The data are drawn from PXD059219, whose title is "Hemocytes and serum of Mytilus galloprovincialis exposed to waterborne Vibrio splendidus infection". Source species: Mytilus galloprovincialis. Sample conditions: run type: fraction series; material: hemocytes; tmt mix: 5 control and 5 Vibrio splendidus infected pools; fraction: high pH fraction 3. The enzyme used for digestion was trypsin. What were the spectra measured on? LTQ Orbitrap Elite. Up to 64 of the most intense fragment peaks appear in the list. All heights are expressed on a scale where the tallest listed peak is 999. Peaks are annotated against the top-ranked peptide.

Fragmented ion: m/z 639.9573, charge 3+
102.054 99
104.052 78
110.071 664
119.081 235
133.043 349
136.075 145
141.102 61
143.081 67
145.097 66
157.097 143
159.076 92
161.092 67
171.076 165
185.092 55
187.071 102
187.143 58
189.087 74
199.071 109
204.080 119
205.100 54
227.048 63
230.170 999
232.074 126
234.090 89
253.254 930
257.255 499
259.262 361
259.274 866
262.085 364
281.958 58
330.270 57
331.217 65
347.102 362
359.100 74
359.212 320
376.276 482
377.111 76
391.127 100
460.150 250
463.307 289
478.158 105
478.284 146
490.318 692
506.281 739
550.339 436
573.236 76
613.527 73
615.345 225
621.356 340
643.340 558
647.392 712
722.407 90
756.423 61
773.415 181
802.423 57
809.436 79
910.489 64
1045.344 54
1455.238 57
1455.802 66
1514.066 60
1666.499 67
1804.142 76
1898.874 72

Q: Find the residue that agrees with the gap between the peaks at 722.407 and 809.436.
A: For a gap of 87.029, the match is serine (S), with residue mass 87.032.

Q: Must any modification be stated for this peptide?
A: Yes. The peptide carries the following: carbamidomethylation on C2, carbamidomethylation on C6 and a TMT 6/10/11-plex tag on K15.

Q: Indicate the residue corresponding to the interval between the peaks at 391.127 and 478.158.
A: The gap is 87.031, which matches serine (S), residue mass 87.032.

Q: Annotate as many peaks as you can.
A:
m/z 376.276: y1 +K[+229.1629]
m/z 490.318: y2 +N
m/z 621.356: y3 +M
m/z 722.407: y4 +T
m/z 809.436: y5 +S
m/z 910.489: y6 +T
m/z 262.085: b2 +TC[+57.0215]
m/z 391.127: b3 +E
m/z 478.158: b4 +S
m/z 460.150: b4-H2O
m/z 573.236: b5-H2O
m/z 234.090: a2
m/z 102.054: E immonium
m/z 104.052: M immonium
m/z 133.043: C(cam) immonium
m/z 230.170: whole tag

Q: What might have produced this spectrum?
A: TC[+57.0215]ESIC[+57.0215]ADATSTMNK[+229.1629]
Match confidence: firm

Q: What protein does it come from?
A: Uncharacterized protein (AM593_03136, A0A3L5TVG6), residues 64 to 78 (shared; other genes: 1).